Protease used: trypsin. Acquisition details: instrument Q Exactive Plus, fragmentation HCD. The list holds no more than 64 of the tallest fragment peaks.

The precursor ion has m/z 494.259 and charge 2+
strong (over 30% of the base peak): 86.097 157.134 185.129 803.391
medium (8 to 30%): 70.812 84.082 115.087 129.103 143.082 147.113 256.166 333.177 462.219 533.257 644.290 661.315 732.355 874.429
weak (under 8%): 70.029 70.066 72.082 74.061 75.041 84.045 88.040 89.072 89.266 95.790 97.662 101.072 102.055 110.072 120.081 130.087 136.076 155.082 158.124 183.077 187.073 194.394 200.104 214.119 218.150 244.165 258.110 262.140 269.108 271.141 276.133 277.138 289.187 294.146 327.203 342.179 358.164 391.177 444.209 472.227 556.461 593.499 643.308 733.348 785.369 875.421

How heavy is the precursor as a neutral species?
986.503 Da, calculated as (m/z − 1.00728) × 2.

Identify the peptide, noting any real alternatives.
1. LAAAQAEGEK | secure

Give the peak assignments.
147.113: y(1)+
333.177: y(3)+
462.219: y(4)+
533.257: y(5)+
661.315: y(6)+
732.355: y(7)+
803.391: y(8)+
874.429: y(9)+
185.129: b(2)+
256.166: b(3)+
327.203: b(4)+
129.103: y(1)-H2O+
130.087: y(1)-NH3+
444.209: y(4)-H2O+
643.308: y(6)-H2O+
644.290: y(6)-NH3+
358.164: y(7)-NH3++
157.134: a(2)+
115.087: internal AA-CO
143.082: internal AA
187.073: internal EG
200.104: internal AQ
214.119: internal AAA
258.110: internal AEG
271.141: internal AAQ
342.179: internal AAAQ
84.045: imm. E-H2O
84.082: imm. K-NH3
86.097: imm. L/I
101.072: imm. Q
102.055: imm. E

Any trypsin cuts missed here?
None present.